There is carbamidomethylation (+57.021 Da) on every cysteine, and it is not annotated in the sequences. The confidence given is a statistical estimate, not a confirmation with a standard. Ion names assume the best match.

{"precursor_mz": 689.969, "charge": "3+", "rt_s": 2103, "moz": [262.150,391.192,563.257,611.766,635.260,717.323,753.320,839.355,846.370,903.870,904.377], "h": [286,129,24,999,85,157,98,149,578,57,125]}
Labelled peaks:
* 262.15 = y(2)
* 391.19 = y(3)
* 635.26 = y(5)
* 611.77 = y(10)^2
* 753.32 = y(13)^2
* 563.26 = b(5)
* 846.37 = b(8)
* 717.32 = b(13)^2
* 839.36 = b(15)^2
* 903.87 = b(16)^2
Likeliest peptide: GRGYEPADSRQTDEDESR
Estimated probability: 90%
Molecular formula: C81H126N28O36; Calculated mass: 2066.8890 Da; Matched intensity: 95%; Bond coverage: 5 of 17; Protein match: DNA-directed RNA polymerase subunit alpha (rpoA, Q88QL1); Neutral mass: 2066.885 Da; Stretches of unproven order: G1-E5, P6-D8, S9-D13, E14-D15, S17-R18

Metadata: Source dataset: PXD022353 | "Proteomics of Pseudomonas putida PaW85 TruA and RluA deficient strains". Source species: Pseudomonas putida KT2440. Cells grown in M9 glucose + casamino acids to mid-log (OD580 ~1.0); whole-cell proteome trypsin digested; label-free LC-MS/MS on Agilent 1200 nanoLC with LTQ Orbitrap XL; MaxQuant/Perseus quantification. The protease used was trypsin. The measurements were made on LTQ Orbitrap XL.